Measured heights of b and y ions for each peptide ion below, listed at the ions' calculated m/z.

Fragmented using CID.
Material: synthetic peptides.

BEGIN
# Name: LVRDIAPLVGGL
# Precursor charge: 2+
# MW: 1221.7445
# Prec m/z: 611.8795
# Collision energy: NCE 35
189.123 [2] (y2+)
246.145 [13] (y3+)
345.213 [13] (y4+)
369.261 [3] (b3+)
383.235 [4] (b7++)
439.777 [16] (b8++)
458.297 [2] (y5+)
484.288 [6] (b4+)
489.311 [72] (b9++)
505.803 [4] (y10++)
517.821 [43] (b10++)
546.332 [60] (b11++)
555.350 [100] (y6+)
597.372 [23] (b5+)
626.387 [16] (y7+)
668.409 [86] (b6+)
739.471 [2] (y8+)
765.462 [4] (b7+)
854.498 [3] (y9+)
878.546 [33] (b8+)
977.614 [63] (b9+)
1010.599 [3] (y10+)
1034.636 [4] (b10+)
1091.657 [3] (b11+)
1109.668 [1] (y11+)
END

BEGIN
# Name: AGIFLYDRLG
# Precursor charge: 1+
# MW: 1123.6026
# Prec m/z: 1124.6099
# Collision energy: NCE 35
345.224 [40] (y3+)
389.218 [3] (b4+)
460.251 [3] (y4+)
502.302 [6] (b5+)
623.315 [4] (y5+)
665.366 [11] (b6+)
736.399 [16] (y6+)
780.393 [3] (b7+)
883.467 [9] (y7+)
936.494 [100] (b8+)
996.551 [10] (y8+)
1049.578 [33] (b9+)
1053.573 [4] (y9+)
END

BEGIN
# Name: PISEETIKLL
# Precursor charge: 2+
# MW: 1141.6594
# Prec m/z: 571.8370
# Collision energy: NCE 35
211.144 [13] (b2+)
245.186 [21] (y2+)
298.176 [9] (b3+)
373.281 [17] (y3+)
423.253 [3] (y7++)
427.219 [8] (b4+)
449.748 [15] (b8++)
486.365 [6] (y4+)
506.290 [100] (b9++)
523.311 [2] (y9++)
556.261 [11] (b5+)
587.413 [6] (y5+)
657.309 [8] (b6+)
716.455 [11] (y6+)
770.393 [23] (b7+)
845.498 [5] (y7+)
898.488 [39] (b8+)
932.530 [60] (y8+)
1011.572 [10] (b9+)
1045.614 [3] (y9+)
END

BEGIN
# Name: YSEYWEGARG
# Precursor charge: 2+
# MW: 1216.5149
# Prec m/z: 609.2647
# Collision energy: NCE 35
232.140 [10] (y2+)
251.103 [21] (b2+)
303.178 [6] (y3+)
338.164 [3] (y6++)
360.199 [60] (y4+)
380.145 [24] (b3+)
484.217 [6] (y8++)
489.242 [74] (y5+)
527.733 [23] (y9++)
543.209 [29] (b4+)
571.749 [61] (b9++)
675.321 [100] (y6+)
729.288 [17] (b5+)
838.384 [67] (y7+)
858.330 [16] (b6+)
915.352 [2] (b7+)
967.427 [45] (y8+)
986.389 [6] (b8+)
1054.459 [12] (y9+)
END

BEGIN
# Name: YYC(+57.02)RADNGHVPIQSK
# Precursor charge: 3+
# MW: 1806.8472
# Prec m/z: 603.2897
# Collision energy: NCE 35
234.145 [3] (y2+)
327.134 [2] (b2+)
362.203 [4] (y3+)
404.737 [7] (y7++)
433.248 [4] (y8++)
472.190 [2] (b7++)
475.287 [9] (y4+)
487.165 [4] (b3+)
490.270 [19] (y9++)
500.701 [2] (b8++)
547.783 [6] (y10++)
569.230 [83] (b9++)
572.340 [100] (y5+)
583.302 [2] (y11++)
618.764 [26] (b10++)
643.266 [1] (b4+)
661.352 [8] (y12++)
667.291 [2] (b11++)
671.409 [21] (y6+)
714.303 [2] (b5+)
723.833 [5] (b12++)
741.368 [12] (y13++)
787.862 [12] (b13++)
808.468 [2] (y7+)
822.899 [8] (y14++)
829.330 [23] (b6+)
831.378 [7] (b14++)
943.373 [4] (b7+)
979.532 [2] (y9+)
1000.394 [7] (b8+)
1137.453 [2] (b9+)
1236.521 [6] (b10+)
END

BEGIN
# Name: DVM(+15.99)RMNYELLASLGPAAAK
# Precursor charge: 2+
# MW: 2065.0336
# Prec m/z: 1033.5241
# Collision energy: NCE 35
457.277 [11] (y5+)
514.298 [23] (y6+)
570.835 [8] (y12++)
584.760 [2] (b9++)
627.382 [11] (y7+)
641.302 [6] (b10++)
676.820 [6] (b11++)
709.388 [4] (y14++)
714.414 [19] (y8+)
763.323 [9] (b6+)
774.908 [6] (y15++)
776.879 [4] (b13++)
785.452 [21] (y9+)
805.389 [6] (b14++)
852.959 [6] (y16++)
889.434 [9] (b16++)
898.536 [23] (y10+)
924.953 [9] (b17++)
926.386 [25] (b7+)
960.471 [13] (b18++)
976.011 [58] (y18++)
1011.620 [100] (y11+)
1055.428 [11] (b8+)
1140.662 [9] (y12+)
1168.513 [15] (b9+)
1281.597 [23] (b10+)
1303.726 [6] (y13+)
1352.634 [30] (b11+)
1417.769 [4] (y14+)
1439.666 [11] (b12+)
1552.750 [26] (b13+)
1609.771 [17] (b14+)
1777.861 [4] (b16+)
1848.898 [6] (b17+)
END